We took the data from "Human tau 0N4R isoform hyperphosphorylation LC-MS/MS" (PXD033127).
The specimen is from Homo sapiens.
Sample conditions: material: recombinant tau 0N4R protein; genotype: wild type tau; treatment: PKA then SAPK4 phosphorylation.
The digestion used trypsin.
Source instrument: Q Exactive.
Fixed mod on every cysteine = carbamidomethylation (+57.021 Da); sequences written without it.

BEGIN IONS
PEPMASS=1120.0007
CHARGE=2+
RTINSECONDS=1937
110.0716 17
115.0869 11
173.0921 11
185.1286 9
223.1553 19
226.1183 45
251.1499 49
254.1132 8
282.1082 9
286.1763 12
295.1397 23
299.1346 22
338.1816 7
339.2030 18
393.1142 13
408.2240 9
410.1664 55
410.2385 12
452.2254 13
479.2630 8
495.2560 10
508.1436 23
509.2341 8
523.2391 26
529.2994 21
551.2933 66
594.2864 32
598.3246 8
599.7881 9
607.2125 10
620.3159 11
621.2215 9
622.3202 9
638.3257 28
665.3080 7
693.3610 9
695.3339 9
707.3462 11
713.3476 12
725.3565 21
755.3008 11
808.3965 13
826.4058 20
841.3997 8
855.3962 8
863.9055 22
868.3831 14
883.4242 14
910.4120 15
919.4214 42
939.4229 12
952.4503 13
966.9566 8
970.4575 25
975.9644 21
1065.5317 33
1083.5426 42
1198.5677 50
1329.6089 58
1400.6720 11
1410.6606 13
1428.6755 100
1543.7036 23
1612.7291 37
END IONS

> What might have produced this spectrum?
HLSNVSSTGSIDMVDS[+79.9663]PQLAT (confident)

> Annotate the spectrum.
1428.6755 = b14, 551.2933 = b5, 1329.6089 = b13, 1198.5677 = b12, 251.1499 = b2, 226.1183 = PQ internal, 1083.5426 = b11, 919.4214 = b18-H3PO4++, 1612.7291 = b16-H3PO4, 1065.5317 = b11-H2O, 638.3257 = b6, 970.4575 = b10, 1543.7036 = b15, 508.1436 = DS[+79.9663]PQ internal, 975.9644 = b19-H3PO4++, 725.3565 = b7, 529.2994 = y5, 826.4058 = b8, 223.1553 = a2, 339.2030 = PQL internal, 110.0716 = imm H, 883.4242 = b9, 952.4503 = b10-H2O, 1410.6606 = b14-H2O, 808.3965 = b8-H2O, 452.2254 = b4, 393.1142 = S[+79.9663]PQ internal, 410.2385 = PQLA internal, 713.3476 = y7-H3PO4, 286.1763 = y3-H2O, 620.3159 = b6-H2O, 173.0921 = y2-H2O, 707.3462 = b7-H2O, 185.1286 = LA internal, 599.7881 = b12++, 855.3962 = b17-H3PO4++, 598.3246 = y6-H3PO4, 665.3080 = b13++, 338.1816 = b3

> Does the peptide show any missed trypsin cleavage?
Missed sites: 0.